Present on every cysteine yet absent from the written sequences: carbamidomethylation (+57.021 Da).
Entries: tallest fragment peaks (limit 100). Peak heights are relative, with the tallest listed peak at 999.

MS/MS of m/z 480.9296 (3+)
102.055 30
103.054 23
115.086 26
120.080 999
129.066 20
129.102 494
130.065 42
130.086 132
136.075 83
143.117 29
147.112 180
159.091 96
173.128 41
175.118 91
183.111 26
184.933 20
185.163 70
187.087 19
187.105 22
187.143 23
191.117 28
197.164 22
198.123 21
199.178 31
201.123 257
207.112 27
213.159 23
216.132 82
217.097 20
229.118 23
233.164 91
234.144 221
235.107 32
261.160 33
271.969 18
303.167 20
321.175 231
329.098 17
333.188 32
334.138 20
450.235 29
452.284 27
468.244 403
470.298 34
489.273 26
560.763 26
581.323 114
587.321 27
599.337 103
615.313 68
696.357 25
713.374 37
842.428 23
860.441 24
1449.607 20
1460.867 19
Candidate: DLKLENFLFSSK (very high, 99%)
PTMs: none
Formula: C67H105N15O20
Theoretical neutral mass: 1439.7660 Da
Share of listed intensity explained: 78%
Bond coverage: 9 of 11
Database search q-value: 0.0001
Protein match: Protein kinase domain-containing protein (PTTT1_LOCUS23417, A0A8J9SW98)
Organism: Phaeodactylum tricornutum
Peak identities: y1 (147.112); y2 (234.144); y3 (321.175); y4 (468.244); y5 (581.323); y7 (842.428); b2 (229.118); b4 (470.298); b5 (599.337); b6 (713.374); b7 (860.441); y1-H2O (129.102); y1-NH3 (130.086); y2-H2O (216.132); y3-H2O (303.167); y4-H2O (450.235); b4-H2O (452.284); b6-NH3 (696.357); a2 (201.123); FS-CO internal (207.112); FS-H2O internal (217.097); FL-CO internal (233.164); FS internal (235.107); FL internal (261.160); E immonium (102.055); F immonium (120.080)

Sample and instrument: Sample organism: Phaeodactylum tricornutum. The sample: material: cells. Proteolysis: trypsin. Mass spectrometer used: Q Exactive Plus.